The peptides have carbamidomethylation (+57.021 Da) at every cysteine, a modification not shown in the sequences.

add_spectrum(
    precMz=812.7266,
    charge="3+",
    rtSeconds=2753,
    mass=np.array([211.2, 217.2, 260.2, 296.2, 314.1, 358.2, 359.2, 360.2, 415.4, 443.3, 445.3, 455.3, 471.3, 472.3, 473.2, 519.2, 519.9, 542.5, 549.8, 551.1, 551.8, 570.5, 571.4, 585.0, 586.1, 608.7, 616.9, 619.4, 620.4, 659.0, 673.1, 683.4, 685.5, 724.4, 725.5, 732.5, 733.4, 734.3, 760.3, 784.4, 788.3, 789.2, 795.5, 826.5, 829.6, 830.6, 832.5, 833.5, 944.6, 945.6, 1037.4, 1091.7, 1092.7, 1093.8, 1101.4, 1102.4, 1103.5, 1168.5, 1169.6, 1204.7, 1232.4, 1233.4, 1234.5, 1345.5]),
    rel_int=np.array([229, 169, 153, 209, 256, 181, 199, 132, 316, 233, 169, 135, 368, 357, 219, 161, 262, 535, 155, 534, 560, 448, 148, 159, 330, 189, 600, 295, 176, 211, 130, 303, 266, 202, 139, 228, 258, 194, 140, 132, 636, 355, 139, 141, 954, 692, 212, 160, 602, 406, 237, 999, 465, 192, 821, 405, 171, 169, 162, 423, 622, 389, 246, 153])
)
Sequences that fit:
- GM(ox)EHGMEPTDMLFDPLFLVIK 0.65
- GMEHGM(ox)EPTDMLFDPLFLVIK 0.35
Same sequence; the site is what is uncertain.
Fragment ions for the leading candidate: y2 (260.2) | y3 (359.2) | y5 (619.4) | y6 (732.5) | y7 (829.6) | y7^2 (415.4) | y8 (944.6) | y9 (1091.7) | y10 (1204.7) | b4 (471.3) | b7 (788.3) | b8^2 (443.3) | b10 (1101.4) | b10^2 (551.1) | b11 (1232.4) | b11^2 (616.9) | b12 (1345.5) | y4-NH3 (455.3) | b14-H2O^2 (795.5) | b7 13C (789.2) | y8 13C (945.6) | y9 13C (1092.7) | b10 13C (1102.4) | b11 13C (1233.4)

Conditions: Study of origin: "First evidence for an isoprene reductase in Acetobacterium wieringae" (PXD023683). Sample conditions: organism: enrichment culture (Acetobacterium wieringae and Comamonas sp.); material: cells; medium: H2/bicarbonate minimal medium; treatment: isoprene; time: 10 days. The peptides result from digestion with trypsin. Acquisition details: instrument Orbitrap Fusion Lumos, fragmentation HCD. MS2 resolution: low (0.5 m/z tolerance).